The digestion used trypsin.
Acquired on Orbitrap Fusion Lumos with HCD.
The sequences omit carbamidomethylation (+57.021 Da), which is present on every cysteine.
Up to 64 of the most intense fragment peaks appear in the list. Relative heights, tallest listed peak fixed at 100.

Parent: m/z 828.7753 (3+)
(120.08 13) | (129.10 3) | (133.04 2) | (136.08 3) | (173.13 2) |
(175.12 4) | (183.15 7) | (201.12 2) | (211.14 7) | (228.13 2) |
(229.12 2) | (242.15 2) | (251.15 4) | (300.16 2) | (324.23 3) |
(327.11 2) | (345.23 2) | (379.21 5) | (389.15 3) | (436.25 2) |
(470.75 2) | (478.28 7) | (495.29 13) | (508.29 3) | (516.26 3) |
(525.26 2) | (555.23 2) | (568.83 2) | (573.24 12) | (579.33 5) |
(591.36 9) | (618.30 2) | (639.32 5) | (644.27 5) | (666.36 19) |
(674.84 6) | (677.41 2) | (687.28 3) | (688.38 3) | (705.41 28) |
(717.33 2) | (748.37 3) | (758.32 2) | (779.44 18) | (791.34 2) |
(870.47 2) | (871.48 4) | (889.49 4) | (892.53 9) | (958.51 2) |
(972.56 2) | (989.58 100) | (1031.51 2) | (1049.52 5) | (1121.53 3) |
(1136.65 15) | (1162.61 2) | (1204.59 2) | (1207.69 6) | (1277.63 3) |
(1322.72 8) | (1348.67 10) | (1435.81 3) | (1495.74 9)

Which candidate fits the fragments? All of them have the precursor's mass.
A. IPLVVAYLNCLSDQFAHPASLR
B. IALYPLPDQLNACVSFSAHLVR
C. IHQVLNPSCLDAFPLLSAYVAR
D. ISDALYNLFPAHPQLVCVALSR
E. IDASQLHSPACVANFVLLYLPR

Choose C, IHQVLNPSCLDAFPLLSAYVAR.

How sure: very high, 99%
Interpreted peaks: {"175.12": "y1", "345.23": "y3", "508.29": "y4", "579.33": "y5", "666.36": "y6", "779.44": "y7", "892.53": "y8", "989.58": "y9", "495.29": "y9++", "1136.65": "y10", "568.83": "y10++", "1207.69": "y11", "1322.72": "y12", "1435.81": "y13", "251.15": "b2", "379.21": "b3", "478.28": "b4", "591.36": "b5", "705.41": "b6", "889.49": "b8", "1049.52": "b9", "525.26": "b9++", "1162.61": "b10", "1277.63": "b11", "639.32": "b11++", "1348.67": "b12", "674.84": "b12++", "1495.74": "b13", "748.37": "b13++", "972.56": "y9-NH3", "688.38": "b6-NH3", "871.48": "b8-H2O", "436.25": "b8-H2O++", "1031.51": "b9-H2O", "516.26": "b9-H2O++", "677.41": "a6", "173.13": "int. LS-CO", "183.15": "int. PL-CO", "201.12": "int. LS", "211.14": "int. PL", "228.13": "int. QV", "229.12": "int. LD", "300.16": "int. LDA", "324.23": "int. PLL", "389.15": "int. CLD", "573.24": "int. PSCLD", "644.27": "int. PSCLDA", "120.08": "imm F", "133.04": "imm C(cam)", "136.08": "imm Y"}